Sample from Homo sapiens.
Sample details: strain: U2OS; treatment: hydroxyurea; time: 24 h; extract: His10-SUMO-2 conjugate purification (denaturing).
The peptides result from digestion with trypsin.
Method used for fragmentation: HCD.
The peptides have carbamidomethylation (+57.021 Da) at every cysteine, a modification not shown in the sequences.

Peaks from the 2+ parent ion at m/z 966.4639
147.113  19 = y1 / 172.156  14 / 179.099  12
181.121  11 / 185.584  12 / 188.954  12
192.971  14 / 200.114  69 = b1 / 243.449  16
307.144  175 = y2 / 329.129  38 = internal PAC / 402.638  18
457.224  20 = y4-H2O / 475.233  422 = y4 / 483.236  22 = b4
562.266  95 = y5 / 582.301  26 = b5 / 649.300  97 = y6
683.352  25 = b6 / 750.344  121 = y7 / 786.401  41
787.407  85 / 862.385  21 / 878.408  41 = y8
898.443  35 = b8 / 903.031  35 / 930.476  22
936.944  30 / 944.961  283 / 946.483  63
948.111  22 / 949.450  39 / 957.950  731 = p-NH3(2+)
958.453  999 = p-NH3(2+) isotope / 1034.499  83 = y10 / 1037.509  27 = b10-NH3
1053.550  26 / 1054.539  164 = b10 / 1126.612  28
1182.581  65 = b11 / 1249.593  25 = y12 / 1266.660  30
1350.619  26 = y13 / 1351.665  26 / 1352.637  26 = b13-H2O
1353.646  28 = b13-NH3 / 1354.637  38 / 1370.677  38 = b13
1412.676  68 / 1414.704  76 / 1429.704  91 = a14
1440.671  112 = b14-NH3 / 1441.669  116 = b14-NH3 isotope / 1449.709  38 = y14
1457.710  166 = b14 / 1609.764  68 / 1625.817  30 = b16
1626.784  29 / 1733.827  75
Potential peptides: {"[Carbamyl]-RGPEVTSQGVQTSSPACK": "99%"}
Formula: C77H130N26O30S | Calculated monoisotopic mass: 1930.9167 Da | Error: -1.8 ppm | Matched intensity: 77% | Taxon: Homo sapiens | Neutral mass: 1930.913 Da